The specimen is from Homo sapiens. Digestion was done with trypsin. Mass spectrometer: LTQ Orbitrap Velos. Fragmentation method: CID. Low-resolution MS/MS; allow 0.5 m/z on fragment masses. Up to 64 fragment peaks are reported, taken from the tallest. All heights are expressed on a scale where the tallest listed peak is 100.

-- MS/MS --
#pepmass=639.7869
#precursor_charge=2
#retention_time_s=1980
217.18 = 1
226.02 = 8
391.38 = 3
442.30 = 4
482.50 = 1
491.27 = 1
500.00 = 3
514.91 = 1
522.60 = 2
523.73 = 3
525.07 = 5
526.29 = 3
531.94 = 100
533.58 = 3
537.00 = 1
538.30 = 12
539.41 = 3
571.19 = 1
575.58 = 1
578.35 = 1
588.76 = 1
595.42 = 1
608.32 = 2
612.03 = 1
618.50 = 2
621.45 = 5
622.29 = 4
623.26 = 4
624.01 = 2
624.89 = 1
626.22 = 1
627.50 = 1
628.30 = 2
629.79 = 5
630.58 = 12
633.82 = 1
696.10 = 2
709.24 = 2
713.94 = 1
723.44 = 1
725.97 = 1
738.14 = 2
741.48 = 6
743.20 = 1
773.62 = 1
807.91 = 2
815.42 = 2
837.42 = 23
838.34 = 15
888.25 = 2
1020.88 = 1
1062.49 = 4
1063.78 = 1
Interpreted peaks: [(531.94, "y9²⁺"), (837.42, "y7"), (838.34, "y7 iso1"), (538.30, "y4"), (630.58, "parent-H2O²⁺"), (741.48, "b7"), (442.30, "b4"), (1062.49, "y9"), (391.38, "y3"), (608.32, "b6-H2O")]
Potential peptides:
* TDPQPSDFPM(ox)K [98%]
PTMs: oxidation on M10 | Chemical formula: C55H83N13O20S | Bonds covered: 4 of 10 | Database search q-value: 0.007 | Source protein: Sentrin-specific protease 5 (SENP5, Q96HI0) | Neutral mass: 1277.559 Da